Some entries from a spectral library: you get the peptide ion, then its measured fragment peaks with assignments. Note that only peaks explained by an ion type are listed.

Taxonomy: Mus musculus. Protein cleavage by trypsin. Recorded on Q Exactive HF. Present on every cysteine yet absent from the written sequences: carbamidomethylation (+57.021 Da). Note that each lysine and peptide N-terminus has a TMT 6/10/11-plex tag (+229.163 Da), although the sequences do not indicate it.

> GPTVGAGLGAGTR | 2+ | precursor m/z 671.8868
112.087 3 immonium R-17
158.093 10 y1-17
175.119 18 y1
230.171 100 cleaved tag
259.140 5 y2-17
259.197 13 a1
276.168 3 y2
287.192 18 b1
316.162 5 y3-17
444.220 4 y5-17
457.299 4 a3
461.243 3 y5
485.292 13 b3
556.367 11 a4
574.332 3 y6
584.361 5 b4
631.352 4 y7
641.381 13 b5
702.391 3 y8
712.419 5 b6
759.411 14 y9
769.441 23 b7
854.532 4 a8
858.479 5 y10
882.526 3 b8
939.547 10 b9
1056.582 13 y12
Confidence: high

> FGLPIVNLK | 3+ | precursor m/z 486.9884
120.081 2 immonium F
183.150 5 int(LP-28)
211.145 2 int(LP)
214.119 3 int(VN)
230.171 26 cleaved tag
349.244 3 a1
359.250 1 y1-17
376.276 40 y1
377.239 7 b1
406.266 3 a2
434.261 38 b2
489.361 15 y2
519.350 30 a3
547.345 100 b3
586.377 8 y3-17
603.404 23 y3
644.398 8 b4
685.446 4 y4-17
702.473 7 y4
729.488 12 a5
757.483 16 b5
856.555 1 b6
Confidence: high